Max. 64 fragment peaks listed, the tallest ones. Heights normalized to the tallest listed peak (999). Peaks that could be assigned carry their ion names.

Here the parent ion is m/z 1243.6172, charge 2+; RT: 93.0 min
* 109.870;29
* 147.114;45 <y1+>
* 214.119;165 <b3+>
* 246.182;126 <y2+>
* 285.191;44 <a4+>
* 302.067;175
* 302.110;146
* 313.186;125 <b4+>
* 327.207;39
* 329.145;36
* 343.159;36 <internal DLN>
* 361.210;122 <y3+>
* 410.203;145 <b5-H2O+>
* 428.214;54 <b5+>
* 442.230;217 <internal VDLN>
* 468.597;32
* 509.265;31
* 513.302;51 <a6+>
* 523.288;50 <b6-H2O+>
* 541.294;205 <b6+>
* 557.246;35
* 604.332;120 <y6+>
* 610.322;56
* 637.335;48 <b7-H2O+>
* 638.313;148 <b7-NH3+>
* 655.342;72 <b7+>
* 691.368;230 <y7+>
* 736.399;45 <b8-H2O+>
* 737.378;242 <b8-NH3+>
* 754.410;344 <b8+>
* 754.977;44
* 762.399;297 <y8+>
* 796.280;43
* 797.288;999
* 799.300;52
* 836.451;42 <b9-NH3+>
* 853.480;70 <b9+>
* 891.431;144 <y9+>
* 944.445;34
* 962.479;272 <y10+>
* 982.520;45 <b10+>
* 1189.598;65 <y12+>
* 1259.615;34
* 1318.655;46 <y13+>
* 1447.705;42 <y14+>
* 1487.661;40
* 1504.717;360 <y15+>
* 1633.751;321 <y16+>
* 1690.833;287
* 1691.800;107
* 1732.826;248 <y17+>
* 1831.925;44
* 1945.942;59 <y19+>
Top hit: GGVVDLNVVEGEENIAEASGSVDVK
Estimated confidence: almost certain
Mods: none; Molecular formula: C104H172N28O42; Precursor mass error: +0.6 ppm; Cleavages seen: 19 of 24; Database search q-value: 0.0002; Order not shown by the fragments: G1-V3, N14-I15, G20-V22

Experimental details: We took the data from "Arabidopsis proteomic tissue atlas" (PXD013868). Origin (species): Arabidopsis thaliana. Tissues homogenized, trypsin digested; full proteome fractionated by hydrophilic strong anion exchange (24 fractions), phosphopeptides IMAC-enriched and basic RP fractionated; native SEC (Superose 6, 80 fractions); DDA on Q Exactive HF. The sample: strain: Columbia-0; genotype: wild type. For digestion, trypsin was used. Acquired on Q Exactive HF with HCD.